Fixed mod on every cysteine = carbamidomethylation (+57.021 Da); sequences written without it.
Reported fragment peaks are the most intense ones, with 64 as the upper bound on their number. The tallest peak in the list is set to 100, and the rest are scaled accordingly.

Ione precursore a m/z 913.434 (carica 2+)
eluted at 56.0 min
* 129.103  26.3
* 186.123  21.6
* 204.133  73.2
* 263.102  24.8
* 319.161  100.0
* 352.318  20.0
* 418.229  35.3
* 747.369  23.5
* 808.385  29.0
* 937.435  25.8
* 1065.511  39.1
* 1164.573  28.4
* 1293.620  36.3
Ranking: {"FDGNVEVKEGGFEVN[+0.9840]GK": 0.99}
PTMs: deamidation on N15
Formula: C80H120N20O29
Calculated mass: 1824.8530 Da
Share of listed intensity explained: 91%
Measured neutral mass: 1824.853 Da
Peak identities: 204.133 is y2 +GK | 319.161 is y3 +N[+0.9840] | 418.229 is y4 +V | 808.385 is y8 | 937.435 is y9 +E | 1065.511 is y10 +K | 1164.573 is y11 +V | 1293.620 is y12 +E | 263.102 is b2 +FD | 129.103 is y1-18 | 186.123 is y2-18

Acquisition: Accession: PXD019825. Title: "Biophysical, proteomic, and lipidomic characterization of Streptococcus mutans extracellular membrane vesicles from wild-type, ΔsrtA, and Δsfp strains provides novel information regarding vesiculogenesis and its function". Organism of origin: Streptococcus mutans serotype C. Sample details: material: cytoplasmic membrane; medium: Terleckyj defined medium; genotype: srtA deletion. Digest: trypsin. Acquisition instrument: Q Exactive HF.